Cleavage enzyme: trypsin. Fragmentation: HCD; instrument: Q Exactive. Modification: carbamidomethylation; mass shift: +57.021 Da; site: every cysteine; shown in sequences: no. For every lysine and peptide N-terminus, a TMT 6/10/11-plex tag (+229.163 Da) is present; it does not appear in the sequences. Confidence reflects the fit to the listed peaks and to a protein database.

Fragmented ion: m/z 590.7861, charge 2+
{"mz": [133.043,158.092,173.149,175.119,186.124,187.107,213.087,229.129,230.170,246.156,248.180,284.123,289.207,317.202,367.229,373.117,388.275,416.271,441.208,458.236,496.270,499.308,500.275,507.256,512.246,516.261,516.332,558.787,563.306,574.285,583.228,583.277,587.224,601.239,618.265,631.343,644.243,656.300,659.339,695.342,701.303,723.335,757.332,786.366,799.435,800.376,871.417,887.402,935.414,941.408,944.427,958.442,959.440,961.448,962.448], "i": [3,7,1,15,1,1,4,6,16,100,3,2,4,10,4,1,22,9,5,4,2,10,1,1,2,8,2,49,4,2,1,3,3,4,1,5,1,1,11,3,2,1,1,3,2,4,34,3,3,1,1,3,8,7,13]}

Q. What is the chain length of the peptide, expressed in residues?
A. The peptide is 8 residues long.

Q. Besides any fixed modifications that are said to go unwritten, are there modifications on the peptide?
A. Yes - oxidation on M3.

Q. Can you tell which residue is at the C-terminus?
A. R, arginine.

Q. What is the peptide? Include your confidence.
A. SVM[Oxidation]CPDAR
Conf.: 99%

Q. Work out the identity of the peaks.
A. 133.043 is C(cam) immonium, 158.092 is y1-NH3, 175.119 is y1, 213.087 is int(PD), 229.129 is y2-NH3, 230.170 is cleaved tag, 246.156 is y2, 284.123 is int(PDA), 289.207 is a1, 317.202 is b1, 373.117 is int(CPD), 388.275 is a2, 416.271 is b2, 441.208 is y4-NH3, 458.236 is y4, 499.308 is b3-CH4SO, 558.787 is precursor-CH4SO^2+, 563.306 is b3, 601.239 is y5-NH3, 618.265 is y5, 659.339 is b4-CH4SO, 695.342 is a4, 701.303 is y6-CH4SO, 723.335 is b4, 800.376 is y7-CH4SO, 871.417 is b6-CH4SO, 935.414 is b6

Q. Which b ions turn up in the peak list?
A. b1, b2, b3, b4 and b6.

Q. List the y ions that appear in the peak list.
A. y1, y2, y4 and y5.

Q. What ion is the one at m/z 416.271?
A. m/z 416.271 is b2: the first 2 residues (SV), charge 1+.

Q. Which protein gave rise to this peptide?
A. Progranulin (GRN, P28799), residues 205 to 212.